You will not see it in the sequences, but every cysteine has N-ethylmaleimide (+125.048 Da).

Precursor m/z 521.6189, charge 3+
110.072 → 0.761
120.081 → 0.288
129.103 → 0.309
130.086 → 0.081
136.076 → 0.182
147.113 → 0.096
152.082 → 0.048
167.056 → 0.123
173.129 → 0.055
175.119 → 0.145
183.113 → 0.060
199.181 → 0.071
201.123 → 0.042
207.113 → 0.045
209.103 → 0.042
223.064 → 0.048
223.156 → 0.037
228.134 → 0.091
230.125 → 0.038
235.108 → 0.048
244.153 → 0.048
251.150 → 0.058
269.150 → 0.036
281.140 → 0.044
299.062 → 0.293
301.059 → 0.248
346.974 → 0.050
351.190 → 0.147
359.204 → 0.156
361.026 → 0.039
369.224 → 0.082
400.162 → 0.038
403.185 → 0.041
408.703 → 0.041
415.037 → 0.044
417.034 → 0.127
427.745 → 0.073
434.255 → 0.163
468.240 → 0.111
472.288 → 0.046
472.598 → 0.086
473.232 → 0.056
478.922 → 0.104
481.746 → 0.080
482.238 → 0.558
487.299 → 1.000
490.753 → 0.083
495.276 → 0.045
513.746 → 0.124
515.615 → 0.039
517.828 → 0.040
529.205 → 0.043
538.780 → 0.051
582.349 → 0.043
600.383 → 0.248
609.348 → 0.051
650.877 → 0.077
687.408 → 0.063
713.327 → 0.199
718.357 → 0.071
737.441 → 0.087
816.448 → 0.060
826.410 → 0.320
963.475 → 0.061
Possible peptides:
* FDHEIAIHIPSRK - high
Formula: C71H111N21O19; Intensity explained: 61%; Bond coverage: 9 of 12; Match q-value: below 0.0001; Protein: Smallminded, isoform A (smid, Q9VS62); Organism: Drosophila melanogaster; Neutral mass: 1561.835 Da; Order not fixed by the main ion series: I5-A6, P10-R12
Ion assignments:
110.072 immonium H
120.081 immonium F
129.103 y1-H2O
130.086 y1-NH3
147.113 y1
223.156 IH-CO internal
235.108 a2
244.153 y4++
251.150 IH internal
369.224 y6++
400.162 b3
434.255 y11+++
472.598 y12+++
473.232 b8-H2O++
482.238 b8++
487.299 y4
515.615 prec-H2O+++
517.828 y9++
529.205 b4
538.780 b9++
582.349 y10++
600.383 y5
650.877 y11++
713.327 b6
737.441 y6
826.410 b7
963.475 b8

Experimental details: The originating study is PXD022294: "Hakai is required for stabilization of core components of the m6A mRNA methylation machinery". In terms of species, the sample is from Drosophila melanogaster. Experimental condition: strain: S2R+; material: cells; genotype: control knockdown (lacZ dsRNA). enzyme=trypsin. Peptides were fragmented with HCD and the spectra were recorded on Q Exactive Plus.